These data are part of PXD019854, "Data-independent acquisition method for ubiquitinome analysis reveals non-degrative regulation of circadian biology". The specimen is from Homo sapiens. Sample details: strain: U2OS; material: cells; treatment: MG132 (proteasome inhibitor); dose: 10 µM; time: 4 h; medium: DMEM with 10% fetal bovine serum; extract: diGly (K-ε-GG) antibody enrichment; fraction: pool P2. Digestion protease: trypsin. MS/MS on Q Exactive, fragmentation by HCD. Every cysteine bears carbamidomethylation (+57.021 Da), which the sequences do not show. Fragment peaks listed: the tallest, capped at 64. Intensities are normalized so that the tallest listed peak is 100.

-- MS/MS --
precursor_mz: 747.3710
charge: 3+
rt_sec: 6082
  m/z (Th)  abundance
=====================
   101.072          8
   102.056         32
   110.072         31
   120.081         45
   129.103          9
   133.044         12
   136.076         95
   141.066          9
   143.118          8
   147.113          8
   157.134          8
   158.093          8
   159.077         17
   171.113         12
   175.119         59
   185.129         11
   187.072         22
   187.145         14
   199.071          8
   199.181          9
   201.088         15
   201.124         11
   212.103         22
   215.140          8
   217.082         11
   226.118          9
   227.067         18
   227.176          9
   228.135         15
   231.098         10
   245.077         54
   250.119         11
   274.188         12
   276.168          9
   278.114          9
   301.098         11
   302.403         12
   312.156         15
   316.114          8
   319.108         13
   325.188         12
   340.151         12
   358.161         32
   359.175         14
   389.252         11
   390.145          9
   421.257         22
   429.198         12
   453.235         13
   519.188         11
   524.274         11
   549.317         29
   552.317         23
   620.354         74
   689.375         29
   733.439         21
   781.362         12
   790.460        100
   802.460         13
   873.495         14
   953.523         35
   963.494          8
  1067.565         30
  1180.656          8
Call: EDILACSAAELNYGLAQFVR
ID confidence: 99%
Modified residues: only the fixed ones | Theoretical neutral mass: 2239.0943 Da | Error: -1.4 ppm | Explained intensity: 72% | Cleavages seen: 12 of 19 | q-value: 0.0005 | Source protein: Zinc finger MYM-type protein 3 (ZMYM3, Q14202) | Measured neutral mass: 2239.091 Da | Residues whose order the peaks leave open: E1-D2, L4-E10
Peak identities:
175.12 y1
274.19 y2
421.26 y3
549.32 y4
620.35 y5
733.44 y6
790.46 y7
953.52 y8
1067.57 y9
1180.66 y10
245.08 b2
358.16 b3
158.09 y1-NH3
227.07 b2-H2O
340.15 b3-H2O
453.24 b4-H2O
524.27 b5-H2O
102.06 a1
217.08 a2
141.07 int(SA-H2O)
143.12 int(GL-CO)
157.13 int(LA-CO)
159.08 int(SA)
171.11 int(GL)
185.13 int(LA)
199.18 int(IL-CO)
201.09 int(AE)
227.18 int(IL)
228.14 int(LN)
250.12 int(NY-CO)
278.11 int(NY)
301.10 int(ACS-H2O)
319.11 int(ACS)
390.15 int(ACSA)
101.07 Imm-Q
120.08 Imm-F
133.04 Imm-C(cam)
136.08 Imm-Y